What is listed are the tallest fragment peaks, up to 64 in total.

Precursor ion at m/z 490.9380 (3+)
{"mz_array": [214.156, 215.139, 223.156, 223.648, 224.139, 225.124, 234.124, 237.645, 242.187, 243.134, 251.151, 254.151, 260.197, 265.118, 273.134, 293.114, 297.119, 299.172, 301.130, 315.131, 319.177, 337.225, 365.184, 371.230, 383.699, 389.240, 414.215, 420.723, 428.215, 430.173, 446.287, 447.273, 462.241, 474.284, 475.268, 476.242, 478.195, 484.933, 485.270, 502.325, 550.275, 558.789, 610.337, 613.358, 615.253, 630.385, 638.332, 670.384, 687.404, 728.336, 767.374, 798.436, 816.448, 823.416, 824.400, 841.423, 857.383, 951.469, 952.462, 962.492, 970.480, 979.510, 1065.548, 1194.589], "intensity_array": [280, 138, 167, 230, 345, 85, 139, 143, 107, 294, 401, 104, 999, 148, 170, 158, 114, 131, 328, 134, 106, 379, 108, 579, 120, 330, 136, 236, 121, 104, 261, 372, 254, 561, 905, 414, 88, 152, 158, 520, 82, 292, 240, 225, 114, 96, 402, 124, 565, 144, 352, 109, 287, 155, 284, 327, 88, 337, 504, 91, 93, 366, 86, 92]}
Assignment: QIIHYEGQIELK - confident
PTMs: none | Molecular formula: C67H107N17O20 | Calculated mass: 1469.7878 Da | Precursor error: +2.9 ppm | Matched intensity: 85% | Cleavages seen: 8 of 11 | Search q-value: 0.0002 | Protein match: Apolipophorin isoform X1 (LOC113521068, A0A6J1X726) | Residues: 1596-1607 | Taxon: Galleria mellonella | Precursor neutral mass: 1469.792 Da
Assigned peaks: 260.20 y2 +LK | 389.24 y3 +E | 502.33 y4 +I | 630.39 y5 +Q | 687.40 y6 +G | 816.45 y7 +E | 979.51 y8 +Y | 558.79 y9^2 +H | 841.42 b7 | 242.19 y2-H2O | 371.23 y3-H2O | 613.36 y5-NH3 | 670.38 y6-NH3 | 798.44 y7-H2O | 962.49 y8-NH3 | 550.28 y9-NH3^2 | 224.14 b2-H2O | 225.12 b2-NH3 | 337.23 b3-H2O | 474.28 b4-H2O | 475.27 b4-NH3 | 237.65 b4-H2O^2 | 638.33 b5-NH3 | 319.18 b5-H2O^2 | 767.37 b6-NH3 | 383.70 b6-H2O^2 | 823.42 b7-H2O | 824.40 b7-NH3 | 951.47 b8-H2O | 952.46 b8-NH3 | 476.24 b8-H2O^2 | 1065.55 b9-NH3 | 1194.59 b10-NH3 | 214.16 a2 | 484.93 parent-H2O^3 | 215.14 internal-IE-CO | 223.16 internal-IH-CO | 243.13 internal-IE | 251.15 internal-IH | 265.12 internal-YE-CO | 273.13 internal-HY-CO | 293.11 internal-YE | 297.12 internal-EGQ-H2O | 299.17 internal-GQI | 301.13 internal-HY | 315.13 internal-EGQ | 414.22 internal-IHY | 428.22 internal-EGQI | 430.17 internal-HYE | 478.20 internal-YEGQ | 485.27 parent-H2O^3 13C

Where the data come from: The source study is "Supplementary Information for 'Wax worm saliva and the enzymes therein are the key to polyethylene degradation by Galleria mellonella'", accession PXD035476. Species of origin: Galleria mellonella. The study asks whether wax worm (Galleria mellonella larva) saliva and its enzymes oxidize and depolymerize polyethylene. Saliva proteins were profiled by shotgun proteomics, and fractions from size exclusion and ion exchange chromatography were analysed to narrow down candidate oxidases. Sample conditions: material: saliva; time: larva; medium: beeswax. Digest: trypsin. Measured on Q Exactive HF.